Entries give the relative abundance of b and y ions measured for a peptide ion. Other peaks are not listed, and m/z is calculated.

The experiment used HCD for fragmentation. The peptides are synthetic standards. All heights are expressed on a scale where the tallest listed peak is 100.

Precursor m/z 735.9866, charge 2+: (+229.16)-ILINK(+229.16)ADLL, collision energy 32
343.254 17 b1
456.338 11 b2
520.865 7 b5++
556.384 9 b6++
569.422 7 b3
613.897 100 b7++
670.439 22 b8++
683.465 3 b4
788.508 2 y5
902.551 7 y6
1015.635 6 y7
1128.719 11 y8

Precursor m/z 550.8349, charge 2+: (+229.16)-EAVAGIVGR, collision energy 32
175.119 43 y1
232.140 6 y2
359.213 33 b1
430.250 26 b2
501.314 21 y5
529.318 31 b3
572.352 31 y6
600.355 22 b4
657.377 91 b5
671.420 19 y7
742.457 80 y8
770.461 100 b6
869.529 35 b7
926.551 27 b8

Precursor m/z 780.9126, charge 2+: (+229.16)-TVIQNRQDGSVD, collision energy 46
233.113 5 y2
331.218 77 b1
430.286 100 b2
471.290 8 b6++
543.370 76 b3
592.833 16 b8++
620.252 2 y6
621.344 2 b9++
664.860 3 b10++
671.429 42 b4
776.353 5 y7
785.472 20 b5
890.396 4 y8
941.573 2 b6
1018.455 3 y9
1131.539 4 y10
1230.607 5 y11
1241.680 4 b9

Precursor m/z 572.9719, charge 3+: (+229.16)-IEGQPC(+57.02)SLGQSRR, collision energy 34
166.114 4 y2++
175.119 64 y1
209.630 3 y3++
273.659 2 y4++
302.170 11 y5++
331.220 2 y2
343.254 26 b1
358.712 11 y6++
402.228 13 y7++
418.252 4 y3
472.297 30 b2
482.243 1 y8++
529.318 29 b3
530.769 45 y9++
594.799 1 y10++
603.332 14 y5
623.309 29 y11++
657.377 100 b4
687.831 19 y12++
716.416 4 y6
771.898 23 b12++
803.448 5 y7
914.460 3 b6
963.479 1 y8
1001.492 5 b7
1060.532 3 y9
1114.576 1 b8

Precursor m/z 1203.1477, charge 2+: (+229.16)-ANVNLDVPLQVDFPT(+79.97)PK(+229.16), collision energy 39
301.207 12 b1
376.276 19 y1
415.250 20 b2
473.328 98 y2
514.319 17 b3
628.362 28 b4
741.446 14 b5
856.473 100 b6
955.541 39 b7
1052.594 3 b8
1165.678 5 b9
1293.736 3 b10
1507.832 7 b12

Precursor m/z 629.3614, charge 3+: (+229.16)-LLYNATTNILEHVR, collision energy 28
175.119 13 y1
206.127 4 y3++
270.648 3 y4++
274.187 11 y2
327.190 12 y5++
343.254 4 b1
383.732 10 y6++
411.246 26 y3
440.754 16 y7++
456.338 21 b2
491.277 27 y8++
540.289 49 y4
541.801 19 y9++
577.320 8 y10++
619.402 24 b3
634.341 3 y11++
653.373 100 y5
715.873 1 y12++
733.445 37 b4
766.457 19 y6
804.482 34 b5
806.948 6 b12++
856.483 5 b13++
880.500 31 y7
905.529 14 b6
981.548 26 y8
1006.577 5 b7
1082.595 9 y9
1120.620 12 b8
1153.632 1 y10
1233.704 2 b9

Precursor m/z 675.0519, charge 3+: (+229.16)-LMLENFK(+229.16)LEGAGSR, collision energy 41
175.119 64 y1
262.151 6 y2
319.172 13 y3
343.254 100 b1
390.210 10 y4
447.231 97 y5
474.295 82 b2
523.811 7 y8++
576.274 26 y6
587.379 41 b3
597.346 11 y9++
654.367 26 y10++
667.899 44 b7++
689.358 31 y7
716.421 42 b4
718.888 11 y11++
724.441 13 b8++
775.430 19 y12++
788.962 16 b9++
817.473 17 b10++
830.464 32 b5
840.951 29 y13++
852.992 7 b11++
881.502 5 b12++
925.018 17 b13++
977.533 13 b6
1046.616 9 y8
1193.684 5 y9
1307.727 6 y10
1436.770 6 y11
1549.854 4 y12
1680.894 2 y13